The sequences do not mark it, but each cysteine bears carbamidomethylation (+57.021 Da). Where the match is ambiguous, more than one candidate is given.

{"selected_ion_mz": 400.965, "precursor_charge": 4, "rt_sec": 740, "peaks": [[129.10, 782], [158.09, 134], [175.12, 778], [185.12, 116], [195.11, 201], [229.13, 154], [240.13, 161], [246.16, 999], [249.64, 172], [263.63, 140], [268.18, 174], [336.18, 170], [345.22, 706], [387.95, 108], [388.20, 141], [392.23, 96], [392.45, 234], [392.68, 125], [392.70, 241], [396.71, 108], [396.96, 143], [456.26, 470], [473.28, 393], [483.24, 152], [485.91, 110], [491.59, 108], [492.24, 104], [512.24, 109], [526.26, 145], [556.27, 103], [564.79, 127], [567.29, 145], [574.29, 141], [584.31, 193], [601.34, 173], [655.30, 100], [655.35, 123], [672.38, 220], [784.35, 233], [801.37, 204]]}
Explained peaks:
y1 +R	175.12
y2 +A	246.16
y3 +V	345.22
y4 +Q	473.28
y5 +Q	601.34
y6 +A	672.38
y12^3	491.59
b6	801.37
b9^2 +KAQ	564.79
y1-NH3	158.09
y2-NH3	229.13
y4-NH3	456.26
y5-NH3	584.31
y6-NH3	655.35
y7-NH3^2	392.23
b2-NH3	268.18
b4-NH3	526.26
b4-NH3^2	263.63
b5-NH3	655.30
b6-NH3	784.35
b6-NH3^2	392.68
b8-NH3^2	492.24
b9-NH3^2	556.27
prec-NH3^4	396.71
prec-NH3^4+i	396.96
Putative IDs:
#1 KREEEEKAQQVAR (prob. 0.99)
Calculated monoisotopic mass: 1599.8329 Da; Matched intensity: 68%; Protein match: Hematopoietic lineage cell-specific protein (HCLS1, P14317); Precursor neutral mass: 1599.831 Da

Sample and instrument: Sample origin: Homo sapiens. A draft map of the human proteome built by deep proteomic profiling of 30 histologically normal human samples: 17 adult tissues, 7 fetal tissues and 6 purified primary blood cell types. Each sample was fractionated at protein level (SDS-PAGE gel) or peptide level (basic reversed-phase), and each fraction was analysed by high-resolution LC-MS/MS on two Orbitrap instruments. Sample conditions: clinical group: histologically normal; time: adult; material: B cells; extract: SDS-PAGE gel protein fractionation; method: gel fractionation, LTQ Orbitrap Elite; fraction: 10. The sample was digested using trypsin. Frag. method: HCD.